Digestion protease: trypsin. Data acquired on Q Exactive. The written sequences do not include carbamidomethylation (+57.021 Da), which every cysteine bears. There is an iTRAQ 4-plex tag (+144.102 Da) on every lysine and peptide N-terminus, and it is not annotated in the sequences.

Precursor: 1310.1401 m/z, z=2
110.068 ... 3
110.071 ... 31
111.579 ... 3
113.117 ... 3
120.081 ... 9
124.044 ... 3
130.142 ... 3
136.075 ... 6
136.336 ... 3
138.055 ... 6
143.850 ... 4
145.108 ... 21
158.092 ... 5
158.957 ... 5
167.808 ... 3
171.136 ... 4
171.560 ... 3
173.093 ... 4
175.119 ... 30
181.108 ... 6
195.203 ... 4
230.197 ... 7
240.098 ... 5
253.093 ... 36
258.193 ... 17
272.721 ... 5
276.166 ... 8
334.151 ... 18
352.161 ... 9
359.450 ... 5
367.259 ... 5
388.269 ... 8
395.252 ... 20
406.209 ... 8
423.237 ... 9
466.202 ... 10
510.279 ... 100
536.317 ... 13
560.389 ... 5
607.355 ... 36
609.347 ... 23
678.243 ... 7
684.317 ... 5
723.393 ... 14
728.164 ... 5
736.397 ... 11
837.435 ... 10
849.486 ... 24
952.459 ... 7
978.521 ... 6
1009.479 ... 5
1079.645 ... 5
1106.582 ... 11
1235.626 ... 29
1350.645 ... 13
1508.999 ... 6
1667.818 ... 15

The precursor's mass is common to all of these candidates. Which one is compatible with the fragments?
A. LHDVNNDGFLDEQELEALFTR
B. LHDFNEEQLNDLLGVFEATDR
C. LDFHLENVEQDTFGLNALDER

A = LHDVNNDGFLDEQELEALFTR. Count the b and y ions that match: 20 for A, 5 for B and 2 for C.

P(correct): 99%
Peak annotations: imm. H (110.071) | imm. F (120.081) | tag ion (145.108) | y1-NH3 (158.092) | y1 (175.119) | a1 (230.197) | HD internal (253.093) | b1 (258.193) | y2 (276.166) | HDV internal (352.161) | a2 (367.259) | b2 (395.252) | y3-NH3 (406.209) | y3 (423.237) | HDVN internal (466.202) | b3 (510.279) | y4 (536.317) | y5 (607.355) | b4 (609.347) | b11-NH3^2 (684.317) | b5 (723.393) | y6 (736.397) | b6 (837.435) | y7 (849.486) | b7 (952.459) | y8 (978.521) | b8 (1009.479) | y9 (1106.582) | y10 (1235.626) | y11 (1350.645) | y14 (1667.818)